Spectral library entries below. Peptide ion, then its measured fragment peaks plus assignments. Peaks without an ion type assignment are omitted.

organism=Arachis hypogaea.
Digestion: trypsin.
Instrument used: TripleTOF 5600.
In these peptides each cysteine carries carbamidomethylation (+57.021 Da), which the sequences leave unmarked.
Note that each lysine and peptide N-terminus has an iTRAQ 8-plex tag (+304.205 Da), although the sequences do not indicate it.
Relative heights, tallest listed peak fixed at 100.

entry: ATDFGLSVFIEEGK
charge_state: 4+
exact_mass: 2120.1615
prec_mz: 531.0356
peak_mz: [305.214,376.252,451.311,459.276,477.288,508.328,574.303,592.313,637.382,739.387,748.408,766.420,796.422,879.496,909.504,978.522,996.525,1077.580,1095.605,1242.672]
I: [28.19,56.38,96.24,33.73,33.60,75.11,18.49,100.00,46.21,23.33,14.10,46.66,32.81,32.66,24.43,32.66,22.50,18.49,18.49,9.24]
assignment: ["whole tag","b1","y1","b2-H2O","b2","y2","b3-H2O","b3","y3","b4","y4-H2O","y4","b5","y5","b6","b7-H2O","b7","b8-H2O","b8","b9"]
Assignment confidence: confident

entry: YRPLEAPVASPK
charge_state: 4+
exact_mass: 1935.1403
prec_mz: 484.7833
peak_mz: [305.215,440.278,468.278,482.280,548.369,607.350,963.546,1006.595,1034.595,1131.658,1230.721,1301.753]
I: [65.64,27.69,37.19,33.50,62.81,24.38,43.88,30.21,100.00,42.05,45.36,24.36]
assignment: ["whole tag","a1","b1","b5++","y2","b2-NH3","b5","a6","b6","b7","b8","b9"]
Assignment confidence: confident

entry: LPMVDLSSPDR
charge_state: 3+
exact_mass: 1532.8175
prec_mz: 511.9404
peak_mz: [175.118,370.167,387.196,418.294,443.197,474.231,561.260,646.392,674.347,789.369,860.478]
I: [24.22,8.28,8.61,100.00,12.49,20.23,12.07,14.43,27.27,20.40,17.15]
assignment: ["y1","y3-NH3","y3","b1","PMVD internal","y4","y5","b3","y6","y7","b5"]
Assignment confidence: confident